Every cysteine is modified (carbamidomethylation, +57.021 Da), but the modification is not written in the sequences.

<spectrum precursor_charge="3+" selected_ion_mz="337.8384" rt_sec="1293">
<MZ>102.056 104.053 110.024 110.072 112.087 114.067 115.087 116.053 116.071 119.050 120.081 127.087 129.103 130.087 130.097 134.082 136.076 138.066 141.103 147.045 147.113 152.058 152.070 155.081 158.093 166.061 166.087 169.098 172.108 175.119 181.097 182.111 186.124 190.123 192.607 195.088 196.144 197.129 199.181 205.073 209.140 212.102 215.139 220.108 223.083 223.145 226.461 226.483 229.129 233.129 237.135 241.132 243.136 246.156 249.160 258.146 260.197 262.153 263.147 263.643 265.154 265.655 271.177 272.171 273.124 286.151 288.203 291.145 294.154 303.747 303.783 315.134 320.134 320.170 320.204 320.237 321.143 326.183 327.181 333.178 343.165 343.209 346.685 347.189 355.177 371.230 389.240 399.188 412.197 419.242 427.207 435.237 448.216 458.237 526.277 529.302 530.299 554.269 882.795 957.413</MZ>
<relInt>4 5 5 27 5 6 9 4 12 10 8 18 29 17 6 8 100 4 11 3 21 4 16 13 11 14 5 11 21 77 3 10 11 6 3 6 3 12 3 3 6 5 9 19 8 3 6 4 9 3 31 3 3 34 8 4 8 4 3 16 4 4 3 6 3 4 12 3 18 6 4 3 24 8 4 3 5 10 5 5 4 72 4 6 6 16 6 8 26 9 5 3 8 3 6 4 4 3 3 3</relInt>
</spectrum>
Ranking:
  VHGPYDPAR (confidence 99%)
Molecular formula: C45H66N14O13; Share of listed intensity explained: 41%; Backbone bonds with an ion: 6 of 8; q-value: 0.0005; Observed mass: 1010.493 Da
Ions assigned: 175.119 = y1 +R; 246.156 = y2 +A; 343.209 = y3 +P; 172.108 = y3++; 458.237 = y4 +D; 237.135 = b2 +VH; 294.154 = b3 +G; 554.269 = b5 +PY; 158.093 = y1-NH3; 229.129 = y2-NH3; 326.183 = y3-NH3; 209.140 = a2; 526.277 = a5; 110.072 = immonium H; 112.087 = immonium R-NH3; 136.076 = immonium Y

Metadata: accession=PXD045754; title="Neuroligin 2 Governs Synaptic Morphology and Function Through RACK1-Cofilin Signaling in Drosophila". The sample is from Drosophila melanogaster. The sample: extract: affinity pull-down. Digestion: trypsin. Setup: Q Exactive, HCD.